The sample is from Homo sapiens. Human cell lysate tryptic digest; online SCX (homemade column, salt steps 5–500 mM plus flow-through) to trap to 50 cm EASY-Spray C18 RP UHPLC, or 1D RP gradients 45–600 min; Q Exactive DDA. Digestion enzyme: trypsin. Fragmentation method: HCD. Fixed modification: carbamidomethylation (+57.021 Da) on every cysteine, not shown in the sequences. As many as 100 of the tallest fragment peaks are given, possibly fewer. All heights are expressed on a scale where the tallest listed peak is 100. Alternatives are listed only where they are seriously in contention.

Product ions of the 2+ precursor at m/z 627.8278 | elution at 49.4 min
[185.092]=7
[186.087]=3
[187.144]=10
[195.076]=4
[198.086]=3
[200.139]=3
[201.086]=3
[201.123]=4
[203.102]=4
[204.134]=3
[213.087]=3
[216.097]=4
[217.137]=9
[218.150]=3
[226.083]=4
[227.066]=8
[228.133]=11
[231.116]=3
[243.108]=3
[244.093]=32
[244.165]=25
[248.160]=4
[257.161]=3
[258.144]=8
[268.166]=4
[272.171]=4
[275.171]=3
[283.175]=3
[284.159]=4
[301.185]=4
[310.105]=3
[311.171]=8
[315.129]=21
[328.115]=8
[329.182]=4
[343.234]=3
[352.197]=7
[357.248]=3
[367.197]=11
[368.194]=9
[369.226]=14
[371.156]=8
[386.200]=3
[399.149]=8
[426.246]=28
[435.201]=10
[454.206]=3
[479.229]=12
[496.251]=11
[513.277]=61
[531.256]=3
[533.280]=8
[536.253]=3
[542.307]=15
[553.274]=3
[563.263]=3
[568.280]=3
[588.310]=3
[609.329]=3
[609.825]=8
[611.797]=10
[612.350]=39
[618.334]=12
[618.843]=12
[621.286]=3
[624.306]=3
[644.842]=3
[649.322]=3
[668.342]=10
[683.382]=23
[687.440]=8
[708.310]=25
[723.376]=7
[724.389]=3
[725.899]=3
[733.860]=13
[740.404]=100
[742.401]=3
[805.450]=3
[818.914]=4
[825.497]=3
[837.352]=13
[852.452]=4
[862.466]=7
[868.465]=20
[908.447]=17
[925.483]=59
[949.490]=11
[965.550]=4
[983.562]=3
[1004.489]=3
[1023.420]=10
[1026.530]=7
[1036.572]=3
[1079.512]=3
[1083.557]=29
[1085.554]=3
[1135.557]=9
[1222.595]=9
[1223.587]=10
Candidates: {"GLGTGQGAVSGPPR with an M+1 precursor": 0.90}
PTMs: none; Molecular formula: C52H88N18O18; Monoisotopic mass: 1252.6524 Da; Taxon: Homo sapiens; Precursor neutral mass: 1253.641 Da (M+1 peak)
Ions assigned: 186.087 (int GQ), 198.086 (int GTG-H2O), 200.139 (a3), 216.097 (int GTG), 228.133 (b3), 243.108 (int GQG), 258.144 (int AVS), 272.171 (y2), 301.185 (a4), 311.171 (b4-H2O), 329.182 (b4), 352.197 (y3-NH3), 368.194 (b5-H2O), 369.226 (y3), 386.200 (b5), 426.246 (y4), 496.251 (b6-H2O), 513.277 (y5), 533.280 (y12-H2O++), 553.274 (b7-H2O), 612.350 (y6), 618.334 (precursor-H2O++), 624.306 (b8-H2O), 683.382 (y7), 723.376 (b9-H2O), 740.404 (y8), 868.465 (y9), 908.447 (y10-NH3), 925.483 (y10), 1026.530 (y11), 1083.557 (y12)